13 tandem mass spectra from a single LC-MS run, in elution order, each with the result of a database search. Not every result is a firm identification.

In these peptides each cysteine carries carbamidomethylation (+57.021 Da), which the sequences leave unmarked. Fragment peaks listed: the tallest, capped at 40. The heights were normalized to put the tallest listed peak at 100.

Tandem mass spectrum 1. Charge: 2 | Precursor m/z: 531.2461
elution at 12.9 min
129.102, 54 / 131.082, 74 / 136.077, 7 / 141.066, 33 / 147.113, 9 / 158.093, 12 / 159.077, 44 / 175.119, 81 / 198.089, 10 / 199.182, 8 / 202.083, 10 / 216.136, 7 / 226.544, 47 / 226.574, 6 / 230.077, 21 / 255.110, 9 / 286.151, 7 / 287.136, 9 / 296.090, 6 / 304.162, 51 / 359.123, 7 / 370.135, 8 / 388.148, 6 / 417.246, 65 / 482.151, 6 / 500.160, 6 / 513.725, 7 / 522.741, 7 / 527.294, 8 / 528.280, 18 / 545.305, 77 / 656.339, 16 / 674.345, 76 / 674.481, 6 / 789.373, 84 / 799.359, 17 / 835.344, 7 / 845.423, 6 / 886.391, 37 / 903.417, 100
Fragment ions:
| m/z | ion |
|---|---|
| 175.119 | y1 +R |
| 304.162 | y2 +E |
| 417.246 | y3 +L |
| 545.305 | y4 +Q |
| 674.345 | y5 +E |
| 789.373 | y6 +D |
| 903.417 | y7 +N |
| 159.077 | b2 +GT |
| 388.148 | b4 +ND |
| 158.093 | y1-NH3 |
| 286.151 | y2-H2O |
| 287.136 | y2-NH3 |
| 527.294 | y4-H2O |
| 528.280 | y4-NH3 |
| 656.339 | y5-H2O |
| 886.391 | y7-NH3 |
| 141.066 | b2-H2O |
| 255.110 | b3-H2O |
| 370.135 | b4-H2O |
| 500.160 | b5-NH3 |
| 131.082 | a2 |
| 202.083 | int ND-CO |
| 230.077 | int ND |
| 359.123 | int NDE |
Top hit: GTNDEQLER
Match confidence: very high, 99%

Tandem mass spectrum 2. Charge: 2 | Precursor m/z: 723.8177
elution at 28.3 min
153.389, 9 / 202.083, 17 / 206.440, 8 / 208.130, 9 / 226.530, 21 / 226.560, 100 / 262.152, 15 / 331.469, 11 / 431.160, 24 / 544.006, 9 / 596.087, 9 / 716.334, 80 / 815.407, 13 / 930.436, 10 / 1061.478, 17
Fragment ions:
| m/z | ion |
|---|---|
| 262.152 | y2 +SR |
| 716.334 | y7 |
| 815.407 | y8 +V |
| 930.436 | y9 +D |
| 1061.478 | y10 +M |
| 202.083 | b2 +SN |
| 431.160 | int PSMD |
Top hit: SNPSMDVPGANDSR
Match confidence: high, 90%

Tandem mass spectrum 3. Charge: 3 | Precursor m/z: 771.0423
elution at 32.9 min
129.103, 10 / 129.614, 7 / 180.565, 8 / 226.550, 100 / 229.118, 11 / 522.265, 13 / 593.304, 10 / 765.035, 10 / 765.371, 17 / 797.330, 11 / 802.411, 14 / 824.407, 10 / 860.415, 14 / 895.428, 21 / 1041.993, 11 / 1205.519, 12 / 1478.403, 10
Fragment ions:
| m/z | ion |
|---|---|
| 802.411 | y8 |
| 1205.519 | y11 +DCQ |
| 824.407 | y16++ |
| 895.428 | y18++ +AA |
| 1041.993 | y21++ +VGH |
| 229.118 | b2 +EV |
| 522.265 | b5 +VGH |
| 593.304 | b6 +A |
| 765.035 | precursor-H2O+++ |
| 765.371 | precursor-NH3+++ |
Top hit: EVVGHAAAATAKDCQDAVEAAAR
Match confidence: high, 90%

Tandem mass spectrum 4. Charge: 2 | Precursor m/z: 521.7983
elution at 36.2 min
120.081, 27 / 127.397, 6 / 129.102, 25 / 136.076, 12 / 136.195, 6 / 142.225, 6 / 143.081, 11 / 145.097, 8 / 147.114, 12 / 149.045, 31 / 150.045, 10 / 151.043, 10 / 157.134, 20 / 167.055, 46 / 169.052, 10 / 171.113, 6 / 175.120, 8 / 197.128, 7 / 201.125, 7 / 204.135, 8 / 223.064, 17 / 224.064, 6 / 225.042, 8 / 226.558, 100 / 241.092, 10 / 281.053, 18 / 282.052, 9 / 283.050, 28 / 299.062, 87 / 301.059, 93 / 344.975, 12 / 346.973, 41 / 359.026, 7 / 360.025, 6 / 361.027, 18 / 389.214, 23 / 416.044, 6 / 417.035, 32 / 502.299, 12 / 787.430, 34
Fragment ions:
| m/z | ion |
|---|---|
| 147.114 | y1 +K |
| 204.135 | y2 +G |
| 389.214 | y4 +GQ |
| 502.299 | y5 +I |
| 787.430 | y8 +GEV |
| 143.081 | b2 +AA |
| 129.102 | y1-H2O |
Top hit: AALGEVIGQGK
Match confidence: high, 90%

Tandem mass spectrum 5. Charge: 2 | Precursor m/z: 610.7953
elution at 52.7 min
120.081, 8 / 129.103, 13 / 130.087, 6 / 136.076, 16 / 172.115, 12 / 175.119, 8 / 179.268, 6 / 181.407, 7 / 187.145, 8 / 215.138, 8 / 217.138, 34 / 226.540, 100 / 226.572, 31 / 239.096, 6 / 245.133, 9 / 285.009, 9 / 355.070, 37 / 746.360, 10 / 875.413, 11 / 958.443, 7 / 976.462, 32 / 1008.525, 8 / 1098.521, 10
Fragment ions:
| m/z | ion |
|---|---|
| 175.119 | y1 +R |
| 875.413 | y7 |
| 976.462 | y8 +T |
| 245.133 | b2 +ML |
| 958.443 | y8-H2O |
| 217.138 | a2 |
Top hit: MLTEDDDLIR
Match confidence: moderate, 65%
Could also be: MLTEDDDIIR [very low, 20%]

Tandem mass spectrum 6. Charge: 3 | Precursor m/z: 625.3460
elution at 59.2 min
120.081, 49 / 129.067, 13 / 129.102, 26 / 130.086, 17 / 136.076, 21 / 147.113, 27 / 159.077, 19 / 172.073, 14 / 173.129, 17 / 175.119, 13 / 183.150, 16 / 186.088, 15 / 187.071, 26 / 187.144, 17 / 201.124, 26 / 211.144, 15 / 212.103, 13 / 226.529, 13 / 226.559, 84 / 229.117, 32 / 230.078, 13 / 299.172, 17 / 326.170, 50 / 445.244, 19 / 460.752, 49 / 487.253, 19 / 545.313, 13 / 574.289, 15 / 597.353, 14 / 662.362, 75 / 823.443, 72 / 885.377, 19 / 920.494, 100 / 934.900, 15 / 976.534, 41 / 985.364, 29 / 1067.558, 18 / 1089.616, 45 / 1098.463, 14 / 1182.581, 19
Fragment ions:
| m/z | ion |
|---|---|
| 147.113 | y1 +K |
| 976.534 | y9 |
| 1089.616 | y10 +I |
| 545.313 | y10++ |
| 172.073 | b2 +NG |
| 487.253 | b5 +TTL |
| 129.102 | y1-H2O |
| 130.086 | y1-NH3 |
Top hit: NGTTLNAIIGEDKTLSVK
Match confidence: high, 90%

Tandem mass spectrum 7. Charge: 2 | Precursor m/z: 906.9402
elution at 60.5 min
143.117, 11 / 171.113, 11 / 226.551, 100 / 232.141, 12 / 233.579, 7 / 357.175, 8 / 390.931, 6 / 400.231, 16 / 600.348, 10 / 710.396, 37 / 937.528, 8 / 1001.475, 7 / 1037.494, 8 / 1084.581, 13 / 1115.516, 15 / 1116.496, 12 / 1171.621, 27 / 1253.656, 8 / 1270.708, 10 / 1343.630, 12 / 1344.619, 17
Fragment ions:
| m/z | ion |
|---|---|
| 232.141 | y2 +GR |
| 600.348 | y6 |
| 1001.475 | y10 |
| 1115.516 | y11 +N |
| 1343.630 | y13 +DI |
| 171.113 | b2 +GI |
| 357.175 | b4 +AD |
| 143.117 | a2 |
Top hit: GIADIDINNDGDAPTVGR
Match confidence: high, 90%
Probable second peptide in the scan: TANEQVSFQVPNVPAGR (2+), giving y4 400.231, y7 710.396, y9 937.528, y11 1171.621

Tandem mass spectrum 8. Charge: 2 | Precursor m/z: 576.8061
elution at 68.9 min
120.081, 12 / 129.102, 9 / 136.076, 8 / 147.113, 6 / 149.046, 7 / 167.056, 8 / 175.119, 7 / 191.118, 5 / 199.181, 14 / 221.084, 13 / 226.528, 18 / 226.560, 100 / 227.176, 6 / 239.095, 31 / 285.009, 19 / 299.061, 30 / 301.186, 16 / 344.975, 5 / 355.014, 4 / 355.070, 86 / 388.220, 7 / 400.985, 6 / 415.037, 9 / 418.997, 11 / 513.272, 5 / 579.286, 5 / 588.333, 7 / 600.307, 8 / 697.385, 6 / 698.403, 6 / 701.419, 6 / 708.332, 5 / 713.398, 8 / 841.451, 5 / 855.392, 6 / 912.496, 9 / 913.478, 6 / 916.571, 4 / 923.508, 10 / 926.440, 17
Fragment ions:
| m/z | ion |
|---|---|
| 175.119 | y1 +R |
| 579.286 | y5 |
| 708.332 | y6 +E |
| 855.392 | y7 +F |
| 926.440 | y8 +A |
| 227.176 | b2 +IL |
| 199.181 | a2 |
| 120.081 | imm(F) |
Top hit: ILAFEGAFER
Match confidence: high, 90%
Probable second peptide in the scan: QRIDSIQALLTVSPGK (3+), giving y1 147.113, y3 301.186, y4 388.220, y6 588.333, b5 600.307, y7 701.419, b6 713.398, b7 841.451, b8 912.496

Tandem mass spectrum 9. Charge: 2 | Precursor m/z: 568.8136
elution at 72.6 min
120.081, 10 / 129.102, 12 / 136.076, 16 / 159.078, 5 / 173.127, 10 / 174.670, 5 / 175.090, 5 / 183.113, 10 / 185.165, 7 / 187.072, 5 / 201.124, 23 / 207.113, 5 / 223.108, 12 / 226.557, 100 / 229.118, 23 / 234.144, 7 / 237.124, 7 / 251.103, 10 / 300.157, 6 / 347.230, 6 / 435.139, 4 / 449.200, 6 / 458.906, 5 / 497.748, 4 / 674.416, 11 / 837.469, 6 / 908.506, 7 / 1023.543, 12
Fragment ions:
| m/z | ion |
|---|---|
| 234.144 | y2 +SK |
| 347.230 | y3 +L |
| 674.416 | y6 +DVL |
| 837.469 | y7 +Y |
| 908.506 | y8 +A |
| 1023.543 | y9 +D |
| 229.118 | b2 +LD |
| 300.157 | b3 +A |
| 129.102 | y1-H2O |
| 201.124 | a2 |
| 449.200 | int AYDV |
| 136.076 | imm(Y) |
Top hit: LDAYDVLLSK
Match confidence: very high, 99%

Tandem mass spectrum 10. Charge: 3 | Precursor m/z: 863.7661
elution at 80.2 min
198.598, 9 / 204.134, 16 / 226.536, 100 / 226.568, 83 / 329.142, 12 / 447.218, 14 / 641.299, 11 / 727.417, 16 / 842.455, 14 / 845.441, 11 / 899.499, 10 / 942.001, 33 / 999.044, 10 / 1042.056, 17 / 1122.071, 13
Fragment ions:
| m/z | ion |
|---|---|
| 204.134 | y2 +GK |
| 447.218 | y5 +GGE |
| 942.001 | y18++ |
| 1042.056 | y20++ +SL |
| 1122.071 | y21++ +C |
| 329.142 | b4-H2O |
Top hit: ASSTCSLSLDDLRVPAENIIGGEGK
Match confidence: low, 60%

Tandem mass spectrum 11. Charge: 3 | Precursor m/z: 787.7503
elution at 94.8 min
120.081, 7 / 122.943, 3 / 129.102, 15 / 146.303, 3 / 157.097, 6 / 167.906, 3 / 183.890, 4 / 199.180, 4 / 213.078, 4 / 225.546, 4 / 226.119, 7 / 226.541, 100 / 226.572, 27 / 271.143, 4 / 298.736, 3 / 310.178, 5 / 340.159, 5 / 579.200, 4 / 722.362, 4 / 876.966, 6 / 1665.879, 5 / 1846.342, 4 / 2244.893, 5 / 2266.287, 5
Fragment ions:
| m/z | ion |
|---|---|
| 310.178 | y2 +YK |
| 1665.879 | y13 |
| 876.966 | y14++ +S |
| 157.097 | b2 +GV |
| 271.143 | b3 +N |
| 129.102 | a2 |
| 226.119 | int PGA |
| 120.081 | imm(F) |
Top hit: GVNPGALSPEEFKEIEQLLYK
Match confidence: high, 90%

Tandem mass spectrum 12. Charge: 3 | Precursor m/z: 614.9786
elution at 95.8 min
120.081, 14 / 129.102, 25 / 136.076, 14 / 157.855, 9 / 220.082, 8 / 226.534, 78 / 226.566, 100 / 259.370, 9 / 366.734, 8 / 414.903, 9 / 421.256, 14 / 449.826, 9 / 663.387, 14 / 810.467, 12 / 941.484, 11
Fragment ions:
| m/z | ion |
|---|---|
| 421.256 | y3 +FVR |
| 663.387 | y5 +LE |
| 941.484 | y7 +MF |
| 129.102 | a2 |
| 120.081 | imm(F) |
Top hit: GVSKDTWQMFLEFVR
Match confidence: low, 60%

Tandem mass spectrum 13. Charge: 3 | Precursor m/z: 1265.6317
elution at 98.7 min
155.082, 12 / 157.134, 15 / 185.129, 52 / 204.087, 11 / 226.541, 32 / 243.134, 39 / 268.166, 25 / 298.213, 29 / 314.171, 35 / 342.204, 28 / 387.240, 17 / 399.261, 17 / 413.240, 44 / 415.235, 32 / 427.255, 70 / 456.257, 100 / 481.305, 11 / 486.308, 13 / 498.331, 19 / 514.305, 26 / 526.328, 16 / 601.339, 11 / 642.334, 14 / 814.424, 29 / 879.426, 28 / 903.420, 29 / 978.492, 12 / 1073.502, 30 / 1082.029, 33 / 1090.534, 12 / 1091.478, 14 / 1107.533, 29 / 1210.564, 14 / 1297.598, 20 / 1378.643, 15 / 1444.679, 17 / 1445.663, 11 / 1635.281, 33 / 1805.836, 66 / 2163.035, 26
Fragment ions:
| m/z | ion |
|---|---|
| 456.257 | y4 |
| 642.334 | y5 +W |
| 814.424 | y7 +TA |
| 1073.502 | y10 +GSD |
| 1210.564 | y11 +H |
| 1297.598 | y12 +S |
| 1444.679 | y13 +F |
| 1805.836 | y16 +PTY |
| 903.420 | y16++ |
| 2163.035 | y19 +PFL |
| 1082.029 | y19++ |
| 1378.643 | y24++ |
| 1635.281 | y29++ |
| 185.129 | b2 +LA |
| 298.213 | b3 +L |
| 427.255 | b4 +E |
| 526.328 | b5 +V |
| 157.134 | a2 |
| 399.261 | a4 |
| 498.331 | a5 |
| 155.082 | int PG |
| 243.134 | int LE |
| 268.166 | int PGL |
| 314.171 | int ALE |
| 342.204 | int LEV |
| 413.240 | int ALEV |
| 415.235 | int PGLF |
| 514.305 | int PGLFV |
| 601.339 | int PGLFVS |
Top hit: LALEVPGLFVSYDVEPFLPTYFSHGSDTAWPPSR
Match confidence: high, 90%

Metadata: The sample is from Fomitopsis pinicola. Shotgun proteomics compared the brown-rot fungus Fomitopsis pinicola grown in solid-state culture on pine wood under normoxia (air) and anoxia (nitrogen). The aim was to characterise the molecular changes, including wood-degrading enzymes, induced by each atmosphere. Digested with trypsin. Tandem mass spectra were obtained on Orbitrap Exploris 480.